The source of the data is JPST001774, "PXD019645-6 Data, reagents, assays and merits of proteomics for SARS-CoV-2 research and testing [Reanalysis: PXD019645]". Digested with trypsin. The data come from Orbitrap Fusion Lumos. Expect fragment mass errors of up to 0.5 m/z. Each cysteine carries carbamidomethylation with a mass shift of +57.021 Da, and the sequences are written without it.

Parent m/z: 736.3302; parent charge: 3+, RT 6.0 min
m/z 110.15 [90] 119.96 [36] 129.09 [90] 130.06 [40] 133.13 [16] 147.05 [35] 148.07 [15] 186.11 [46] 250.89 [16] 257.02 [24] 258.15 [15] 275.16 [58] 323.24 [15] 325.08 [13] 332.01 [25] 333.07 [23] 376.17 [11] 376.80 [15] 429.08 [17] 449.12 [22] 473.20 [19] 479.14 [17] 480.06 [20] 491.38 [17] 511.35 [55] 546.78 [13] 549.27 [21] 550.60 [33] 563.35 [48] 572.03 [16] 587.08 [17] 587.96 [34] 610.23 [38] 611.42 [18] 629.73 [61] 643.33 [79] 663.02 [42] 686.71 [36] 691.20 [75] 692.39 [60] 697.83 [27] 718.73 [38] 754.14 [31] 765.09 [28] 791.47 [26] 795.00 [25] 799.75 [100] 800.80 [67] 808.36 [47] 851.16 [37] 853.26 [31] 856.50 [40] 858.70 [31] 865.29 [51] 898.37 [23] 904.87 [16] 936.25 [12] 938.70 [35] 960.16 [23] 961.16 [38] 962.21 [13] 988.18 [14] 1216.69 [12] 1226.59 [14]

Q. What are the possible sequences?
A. [Acetyl]-TERFDCHHCNESLFGKK
Certainty: 99%
Not ruled out: none

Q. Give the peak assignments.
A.
imm. H: 110.15
imm. F: 119.96
y1: 147.05
y2-H2O: 257.02
y2: 275.16
y3: 332.01
b3: 429.08
y4: 479.14
b8^2: 563.35
y10^2: 610.23
b9^2: 643.33
b5: 691.20
b11^2: 765.09
y7: 808.36
b6: 851.16
b13^2: 865.29
b14^2: 938.70
b7: 988.18

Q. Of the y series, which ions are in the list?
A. y1, y2, y3, y4, y7 and y10.

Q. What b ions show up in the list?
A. b3, b5, b6, b7, b8, b9, b11, b13 and b14.

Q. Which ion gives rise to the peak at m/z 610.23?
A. The ion observed at m/z 610.23 is y10^2. It represents the last 10 residues (HCNESLFGKK), charge 2+.